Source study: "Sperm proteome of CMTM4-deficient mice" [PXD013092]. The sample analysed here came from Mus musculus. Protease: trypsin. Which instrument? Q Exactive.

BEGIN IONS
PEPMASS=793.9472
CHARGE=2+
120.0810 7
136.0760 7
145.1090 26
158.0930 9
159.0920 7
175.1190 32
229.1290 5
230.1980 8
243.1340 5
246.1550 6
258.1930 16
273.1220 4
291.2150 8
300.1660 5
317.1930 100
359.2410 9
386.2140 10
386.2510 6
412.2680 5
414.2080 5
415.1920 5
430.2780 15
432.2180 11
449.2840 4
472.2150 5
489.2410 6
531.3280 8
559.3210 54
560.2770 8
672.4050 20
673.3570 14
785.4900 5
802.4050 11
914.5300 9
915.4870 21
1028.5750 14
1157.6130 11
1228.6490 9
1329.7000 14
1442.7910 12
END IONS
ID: [+144.1021]-IATENGAPMPLGK[+144.1021] - 0.80 or [+144.1021]-ITAENGAPMPLGK[+144.1021] - 0.05
The order of two neighbouring residues is in doubt.
Measured neutral mass: 1585.880 Da
Ions assigned for the leading candidate: 291.22 y1, 914.53 y8, 1028.58 y9, 1157.61 y10, 1329.70 y12, 258.19 b1, 430.28 b3, 559.32 b4, 673.36 b5, 412.27 b3-H2O, 230.20 a1, 531.33 a4, 145.11 cleaved tag